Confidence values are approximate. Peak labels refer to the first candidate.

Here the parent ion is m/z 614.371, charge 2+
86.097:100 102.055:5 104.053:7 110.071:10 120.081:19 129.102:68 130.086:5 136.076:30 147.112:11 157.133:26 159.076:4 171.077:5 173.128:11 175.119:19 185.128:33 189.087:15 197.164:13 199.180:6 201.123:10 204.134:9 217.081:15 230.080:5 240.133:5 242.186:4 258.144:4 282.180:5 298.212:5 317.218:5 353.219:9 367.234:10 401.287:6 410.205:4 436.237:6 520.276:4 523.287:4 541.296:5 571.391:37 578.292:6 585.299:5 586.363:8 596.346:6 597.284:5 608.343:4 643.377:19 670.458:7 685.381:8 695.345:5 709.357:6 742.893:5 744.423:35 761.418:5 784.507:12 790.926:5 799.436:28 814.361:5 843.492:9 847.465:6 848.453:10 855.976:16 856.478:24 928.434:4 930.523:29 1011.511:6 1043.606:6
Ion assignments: y1 +K (147.112), y2 +G (204.134), y3 +I (317.218), y7 (643.377), y8 +T (744.423), y9 +V (843.492), y10 +S (930.523), y11 +I (1043.606), b2 +AL (185.128), b3 +I (298.212), y1-H2O (129.102), y1-NH3 (130.086), b4-H2O (367.234), a2 (157.133), int(VTG-H2O) (240.133), int(VTG) (258.144), imm(L/I) (86.097)
ID: ALISVTGPTAIGK, 0.99
Chemical formula: C55H98N14O17 | Measured neutral mass: 1226.727 Da | Stretches of unproven order: A1-L2, G7-A10
Likely co-fragmented peptide: KILDRGEAGDNVGILLR [z=3] - y1 (175.119), b2 (242.186), y3 (401.287), y5 (571.391), y6 (670.458), y7 (784.507)

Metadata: Organism(s): Maribacter sp. MAR_2009_72. Conditions of this sample: strain: MAR_2009_72 (DSM 29384); material: cells; medium: HaHa_100V with 0.3 g/L casamino acids; treatment: galactose; dose: 2 g/L; time: harvest at OD600 0.25. Proteins were cut into peptides with trypsin. MS2 spectra: HCD, acquired on Q Exactive HF.